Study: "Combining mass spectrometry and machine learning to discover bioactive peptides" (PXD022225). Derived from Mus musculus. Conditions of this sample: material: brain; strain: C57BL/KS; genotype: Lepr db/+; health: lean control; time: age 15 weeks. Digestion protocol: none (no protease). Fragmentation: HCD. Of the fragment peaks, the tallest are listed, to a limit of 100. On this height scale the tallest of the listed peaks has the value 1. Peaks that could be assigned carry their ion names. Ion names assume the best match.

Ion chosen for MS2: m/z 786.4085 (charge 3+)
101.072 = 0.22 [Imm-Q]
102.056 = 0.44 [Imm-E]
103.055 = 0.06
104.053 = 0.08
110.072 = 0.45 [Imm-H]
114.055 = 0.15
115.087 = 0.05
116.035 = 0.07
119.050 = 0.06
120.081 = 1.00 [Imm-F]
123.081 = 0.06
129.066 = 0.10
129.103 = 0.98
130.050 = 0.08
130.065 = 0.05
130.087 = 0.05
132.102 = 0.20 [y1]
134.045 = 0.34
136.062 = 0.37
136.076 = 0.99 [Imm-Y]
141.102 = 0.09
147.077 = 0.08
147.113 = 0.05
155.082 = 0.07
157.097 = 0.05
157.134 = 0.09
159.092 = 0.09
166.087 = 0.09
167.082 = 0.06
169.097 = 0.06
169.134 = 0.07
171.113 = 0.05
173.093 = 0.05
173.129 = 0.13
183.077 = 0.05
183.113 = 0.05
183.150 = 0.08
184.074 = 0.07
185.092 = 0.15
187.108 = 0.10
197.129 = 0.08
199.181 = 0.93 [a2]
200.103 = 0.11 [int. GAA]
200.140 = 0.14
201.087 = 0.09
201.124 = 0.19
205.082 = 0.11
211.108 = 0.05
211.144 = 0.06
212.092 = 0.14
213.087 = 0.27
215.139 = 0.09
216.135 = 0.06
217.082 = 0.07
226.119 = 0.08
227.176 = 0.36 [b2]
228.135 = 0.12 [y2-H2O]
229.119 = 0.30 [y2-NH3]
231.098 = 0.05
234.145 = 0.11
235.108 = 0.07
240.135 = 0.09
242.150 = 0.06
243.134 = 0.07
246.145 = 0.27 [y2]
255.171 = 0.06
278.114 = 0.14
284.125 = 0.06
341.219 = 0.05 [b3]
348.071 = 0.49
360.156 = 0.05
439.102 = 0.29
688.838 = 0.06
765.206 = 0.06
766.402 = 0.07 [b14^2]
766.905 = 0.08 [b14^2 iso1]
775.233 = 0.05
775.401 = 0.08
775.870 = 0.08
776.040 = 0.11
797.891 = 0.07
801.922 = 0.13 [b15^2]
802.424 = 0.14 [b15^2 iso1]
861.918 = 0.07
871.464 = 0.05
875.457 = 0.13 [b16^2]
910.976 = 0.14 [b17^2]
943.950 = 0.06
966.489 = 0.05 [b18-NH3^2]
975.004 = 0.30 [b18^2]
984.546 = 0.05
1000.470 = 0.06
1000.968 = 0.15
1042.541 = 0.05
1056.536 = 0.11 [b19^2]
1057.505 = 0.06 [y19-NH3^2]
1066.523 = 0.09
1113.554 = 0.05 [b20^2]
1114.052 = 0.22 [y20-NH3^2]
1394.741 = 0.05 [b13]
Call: LLNNDNLLREGAAHAFAQYNL
Confidence in the match: 99%
Lower-ranked matches: -
Elemental formula: C104H161N31O32 | Cleavages seen: 10 of 20 | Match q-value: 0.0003 | Source protein: F-actin-capping protein subunit alpha-2 (Capza2, P47754) | Position in protein: 39-59 | Measured neutral mass: 2356.204 Da